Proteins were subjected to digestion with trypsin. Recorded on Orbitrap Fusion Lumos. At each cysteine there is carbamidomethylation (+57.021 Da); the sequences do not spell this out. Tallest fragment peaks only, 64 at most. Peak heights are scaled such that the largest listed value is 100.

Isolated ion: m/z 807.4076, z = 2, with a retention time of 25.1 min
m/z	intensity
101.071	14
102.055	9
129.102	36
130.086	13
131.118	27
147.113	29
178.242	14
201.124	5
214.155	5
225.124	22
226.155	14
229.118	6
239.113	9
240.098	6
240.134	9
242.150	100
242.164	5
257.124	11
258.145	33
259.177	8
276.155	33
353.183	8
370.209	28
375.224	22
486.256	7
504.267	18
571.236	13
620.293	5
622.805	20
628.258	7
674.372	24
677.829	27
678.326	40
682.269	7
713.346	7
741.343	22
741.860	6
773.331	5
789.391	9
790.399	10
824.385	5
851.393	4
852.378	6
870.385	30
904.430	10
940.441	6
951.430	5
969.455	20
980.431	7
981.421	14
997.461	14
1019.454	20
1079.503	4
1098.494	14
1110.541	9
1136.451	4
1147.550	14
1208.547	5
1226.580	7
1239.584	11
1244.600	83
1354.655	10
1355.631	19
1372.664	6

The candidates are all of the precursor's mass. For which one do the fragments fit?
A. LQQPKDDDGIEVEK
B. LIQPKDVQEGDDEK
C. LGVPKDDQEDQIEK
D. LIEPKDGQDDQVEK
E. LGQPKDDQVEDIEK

Best fit: A

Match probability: 99%
Fragment matches:
mz,ion
147.113,y1
276.155,y2
375.224,y3
504.267,y4
674.372,y6
904.430,y8
1019.454,y9
1147.550,y10
1244.600,y11
622.805,y11++
1372.664,y12
242.150,b2
370.209,b3
940.441,b8
997.461,b9
1110.541,b10
1239.584,b11
620.293,b11++
129.102,y1-H2O
130.086,y1-NH3
258.145,y2-H2O
486.256,y4-H2O
1226.580,y11-H2O
1354.655,y12-H2O
1355.631,y12-NH3
677.829,y12-H2O++
678.326,y12-NH3++
741.860,y13-H2O++
225.124,b2-NH3
353.183,b3-NH3
980.431,b9-NH3
214.155,a2
201.124,internal EV-CO
226.155,internal PK
229.118,internal EV
257.124,internal QQ
571.236,internal PKDDD
628.258,internal PKDDDG
101.071,Q immonium
102.055,E immonium